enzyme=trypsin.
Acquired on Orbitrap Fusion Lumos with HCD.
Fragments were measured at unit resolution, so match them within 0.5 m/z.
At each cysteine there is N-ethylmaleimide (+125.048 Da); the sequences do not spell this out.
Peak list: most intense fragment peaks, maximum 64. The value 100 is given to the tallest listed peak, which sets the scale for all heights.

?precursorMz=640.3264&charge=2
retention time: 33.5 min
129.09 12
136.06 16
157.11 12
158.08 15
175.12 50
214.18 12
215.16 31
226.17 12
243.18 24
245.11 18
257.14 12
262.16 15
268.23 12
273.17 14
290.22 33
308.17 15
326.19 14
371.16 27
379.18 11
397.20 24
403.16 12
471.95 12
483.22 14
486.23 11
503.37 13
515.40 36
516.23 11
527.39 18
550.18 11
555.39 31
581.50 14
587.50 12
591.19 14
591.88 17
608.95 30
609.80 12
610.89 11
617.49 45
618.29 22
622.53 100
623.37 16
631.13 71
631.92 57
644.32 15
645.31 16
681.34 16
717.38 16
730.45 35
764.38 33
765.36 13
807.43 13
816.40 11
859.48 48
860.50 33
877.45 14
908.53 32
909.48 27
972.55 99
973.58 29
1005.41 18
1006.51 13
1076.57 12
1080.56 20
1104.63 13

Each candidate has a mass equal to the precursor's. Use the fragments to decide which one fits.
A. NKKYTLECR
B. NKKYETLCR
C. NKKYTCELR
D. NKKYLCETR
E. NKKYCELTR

The answer is NKKYETLCR, option B. Counting the matched b and y ions gives 7 for A, 9 for B, 5 for C, 4 for D and 4 for E.

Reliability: 98%
Peak annotations:
136.06,imm(Y)
157.11,y1-H2O
158.08,y1-NH3
175.12,y1
215.16,a2
226.17,b2-NH3
243.18,b2
371.16,b3
403.16,y2
516.23,y3
617.49,y4
631.13,prec-H2O++
645.31,b5-H2O
764.38,b6
765.36,b6 M+1
859.48,b7-H2O
860.50,b7-H2O M+1
877.45,b7